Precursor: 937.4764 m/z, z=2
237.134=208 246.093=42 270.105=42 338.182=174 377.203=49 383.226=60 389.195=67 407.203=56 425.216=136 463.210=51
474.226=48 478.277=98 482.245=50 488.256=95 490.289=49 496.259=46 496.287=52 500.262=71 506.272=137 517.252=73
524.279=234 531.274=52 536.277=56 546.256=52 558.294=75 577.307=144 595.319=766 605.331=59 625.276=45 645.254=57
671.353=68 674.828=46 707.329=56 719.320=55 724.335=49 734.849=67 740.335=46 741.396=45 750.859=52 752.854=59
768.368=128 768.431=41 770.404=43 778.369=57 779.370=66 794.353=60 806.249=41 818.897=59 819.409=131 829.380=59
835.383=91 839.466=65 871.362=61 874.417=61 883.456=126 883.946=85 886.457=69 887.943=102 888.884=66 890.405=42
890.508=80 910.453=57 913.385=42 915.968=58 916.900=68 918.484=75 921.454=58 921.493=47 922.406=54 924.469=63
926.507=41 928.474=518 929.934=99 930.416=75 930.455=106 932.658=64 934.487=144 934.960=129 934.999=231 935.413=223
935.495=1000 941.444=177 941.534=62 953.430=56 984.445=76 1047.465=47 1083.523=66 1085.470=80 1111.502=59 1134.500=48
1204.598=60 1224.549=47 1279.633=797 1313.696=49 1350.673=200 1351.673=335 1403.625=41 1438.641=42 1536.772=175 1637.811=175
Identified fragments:
| m/z | ion |
|---|---|
| 768.368 | y6+ |
| 984.445 | y8+ +TD |
| 1083.523 | y9+ +V |
| 1279.633 | y11+ +PV |
| 1350.673 | y12+ +A |
| 1637.811 | y15+ +TSV |
| 819.409 | y15++ |
| 887.943 | y16++ +H |
| 237.134 | b2+ +VH |
| 338.182 | b3+ +T |
| 425.216 | b4+ +S |
| 524.279 | b5+ +V |
| 595.319 | b6+ +A |
| 890.508 | b9+ +PVV |
| 496.287 | b10++ +T |
| 1536.772 | b15+ |
| 407.203 | b4-H2O+ |
| 506.272 | b5-H2O+ |
| 577.307 | b6-H2O+ |
| 928.474 | prec-H2O++ |
Call: VHTSVAPVVTDLGEMYR [99%]
Mods: none
Molecular formula: C82H132N22O26S
Precursor mass error: -1.1 ppm
Share of listed intensity explained: 40%
Cleavages seen: 11 of 16
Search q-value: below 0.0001
Order not fixed by the main ion series: P7-V8, L12-M15, Y16-R17

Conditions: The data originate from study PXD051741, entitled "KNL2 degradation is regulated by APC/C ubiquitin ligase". Sample origin: Arabidopsis thaliana. Sample details: extract: IgG bead affinity purification, in-gel tryptic digest. Protein cleavage by trypsin. The mass spectrometer used for acquisition was maXis.